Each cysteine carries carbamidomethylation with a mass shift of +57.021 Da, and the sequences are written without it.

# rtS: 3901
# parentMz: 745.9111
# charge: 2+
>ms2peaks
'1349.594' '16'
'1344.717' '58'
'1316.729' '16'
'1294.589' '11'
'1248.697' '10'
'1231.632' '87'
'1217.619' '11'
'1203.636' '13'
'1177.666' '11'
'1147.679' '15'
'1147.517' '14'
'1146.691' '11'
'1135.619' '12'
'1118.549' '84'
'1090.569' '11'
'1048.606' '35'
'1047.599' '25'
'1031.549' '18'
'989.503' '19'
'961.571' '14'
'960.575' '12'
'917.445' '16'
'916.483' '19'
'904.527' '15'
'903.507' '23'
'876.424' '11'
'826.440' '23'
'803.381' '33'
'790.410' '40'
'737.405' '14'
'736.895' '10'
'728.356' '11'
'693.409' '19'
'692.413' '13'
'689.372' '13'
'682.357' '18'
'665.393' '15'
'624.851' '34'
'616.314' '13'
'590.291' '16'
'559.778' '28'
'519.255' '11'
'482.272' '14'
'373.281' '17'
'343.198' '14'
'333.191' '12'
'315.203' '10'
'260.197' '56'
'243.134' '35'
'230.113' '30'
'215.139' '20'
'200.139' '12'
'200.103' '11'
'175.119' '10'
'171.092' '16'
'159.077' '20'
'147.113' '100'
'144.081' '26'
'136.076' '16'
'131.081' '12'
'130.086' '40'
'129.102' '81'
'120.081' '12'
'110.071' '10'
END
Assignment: LELAQRDYELLK
Certainty: firm, 98%
Other contenders: n/a
Modifications: none
Formula: C67H111N17O21
Theoretical neutral mass: 1489.8140 Da
Intensity explained: 57%
Cleavages seen: 8 of 11
Fragment annotation:
147.113: y1
1231.632: b10
1118.549: b9
129.102: y1-H2O
1344.717: b11
260.197: y2
130.086: y1-NH3
243.134: b2
624.851: y10++
559.778: b9++
826.440: b7
215.139: a2
989.503: b8
693.409: b6-H2O
373.281: y3
1316.729: a11
136.076: imm Y
665.393: y5
737.405: parent-NH3++
616.314: b10++
689.372: y11++
1203.636: a10
1135.619: y9
200.103: int(AQ)
1248.697: y10
Likely co-fragmented peptide: SANGEQISLAGEWK, 2+, precursor 745.37. Ions: b2 159.077, y2 333.191, y4 519.255, y5 590.291, y7 790.410, y9 1031.549, y11 1217.619

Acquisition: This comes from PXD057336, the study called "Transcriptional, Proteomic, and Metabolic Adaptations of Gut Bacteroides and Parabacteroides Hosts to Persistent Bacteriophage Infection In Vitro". Protease used: trypsin. The peptide ions were fragmented by HCD; the mass spectrometer was Orbitrap Exploris 480.